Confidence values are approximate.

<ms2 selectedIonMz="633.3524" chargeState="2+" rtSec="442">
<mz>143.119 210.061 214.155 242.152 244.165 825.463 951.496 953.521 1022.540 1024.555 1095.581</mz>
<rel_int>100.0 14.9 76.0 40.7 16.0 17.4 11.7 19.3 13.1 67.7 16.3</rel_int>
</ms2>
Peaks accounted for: [(244.17, "y2 +PK"), (825.46, "y8"), (953.52, "y9 +Q"), (1024.56, "y10 +A"), (1095.58, "y11 +A"), (242.15, "b2 +[Carbamidomethyl]-LA"), (951.50, "b9"), (1022.54, "b10 +A"), (143.12, "a1"), (214.16, "a2")]
Proposed peptide: [Carbamidomethyl]-LAAQGARPEAPK
Probability correct: 0.75
Observed mass: 1264.690 Da

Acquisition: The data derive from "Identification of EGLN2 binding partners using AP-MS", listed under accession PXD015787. Source organism: Homo sapiens. Sample conditions: material: cell lysate GST pull-down; extract: GST affinity purification, tryptic peptides. Digestion: trypsin. Which instrument and fragmentation? Q Exactive and HCD.